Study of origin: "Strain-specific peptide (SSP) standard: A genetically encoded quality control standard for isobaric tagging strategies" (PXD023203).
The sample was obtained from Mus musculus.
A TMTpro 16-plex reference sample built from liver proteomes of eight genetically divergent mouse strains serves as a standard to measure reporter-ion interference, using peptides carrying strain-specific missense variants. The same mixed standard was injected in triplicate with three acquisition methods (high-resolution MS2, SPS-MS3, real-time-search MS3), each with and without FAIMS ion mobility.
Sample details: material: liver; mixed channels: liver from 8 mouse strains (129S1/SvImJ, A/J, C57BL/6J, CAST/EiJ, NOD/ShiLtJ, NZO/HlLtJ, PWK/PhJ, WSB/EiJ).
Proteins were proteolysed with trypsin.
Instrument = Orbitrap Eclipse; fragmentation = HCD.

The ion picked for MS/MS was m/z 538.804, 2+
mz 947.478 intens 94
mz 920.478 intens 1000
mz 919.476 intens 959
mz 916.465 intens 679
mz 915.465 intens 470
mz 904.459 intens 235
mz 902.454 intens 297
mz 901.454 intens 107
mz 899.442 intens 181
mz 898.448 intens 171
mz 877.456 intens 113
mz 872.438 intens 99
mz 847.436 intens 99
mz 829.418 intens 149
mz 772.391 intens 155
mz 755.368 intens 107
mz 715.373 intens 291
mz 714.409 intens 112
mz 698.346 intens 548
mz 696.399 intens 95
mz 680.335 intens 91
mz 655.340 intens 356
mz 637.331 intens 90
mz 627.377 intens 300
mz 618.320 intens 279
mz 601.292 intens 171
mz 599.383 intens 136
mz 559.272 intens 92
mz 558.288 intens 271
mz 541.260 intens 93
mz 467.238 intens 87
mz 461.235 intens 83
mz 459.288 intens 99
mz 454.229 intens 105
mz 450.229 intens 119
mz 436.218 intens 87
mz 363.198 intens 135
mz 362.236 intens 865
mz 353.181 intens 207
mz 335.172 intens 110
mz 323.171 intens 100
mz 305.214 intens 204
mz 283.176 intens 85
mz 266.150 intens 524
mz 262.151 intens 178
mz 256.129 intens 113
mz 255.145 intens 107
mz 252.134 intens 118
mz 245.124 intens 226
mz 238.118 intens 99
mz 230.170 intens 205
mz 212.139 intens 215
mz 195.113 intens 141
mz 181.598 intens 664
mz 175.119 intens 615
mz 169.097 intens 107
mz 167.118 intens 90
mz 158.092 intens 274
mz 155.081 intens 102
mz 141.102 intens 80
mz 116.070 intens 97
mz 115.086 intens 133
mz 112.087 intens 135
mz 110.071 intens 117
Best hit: (+304.21)-GPPASTSR - 99%
Theoretical neutral mass: 1075.5947 Da
Intensity explained: 42%
Organism: Mus musculus
Residues whose order the peaks leave open: P3-A4
Peaks accounted for: 112.087 -> Imm-R-NH3 | 158.092 -> y(1)-NH3 | 175.119 -> y(1) | 238.118 -> internal PAS-H2O | 245.124 -> y(2)-NH3 | 252.134 -> y(5)-H2O++ | 256.129 -> internal PAS | 262.151 -> y(2) | 266.150 -> internal PPA | 305.214 -> tag ion | 353.181 -> internal PPAS | 362.236 -> b(1) | 363.198 -> y(3) | 450.229 -> y(4) | 454.229 -> internal PPAST | 459.288 -> b(2) | 541.260 -> internal PPASTS | 599.383 -> a(4) | 601.292 -> y(6)-NH3 | 618.320 -> y(6) | 627.377 -> b(4) | 696.399 -> b(5)-H2O | 698.346 -> y(7)-NH3 | 714.409 -> b(5) | 715.373 -> y(7)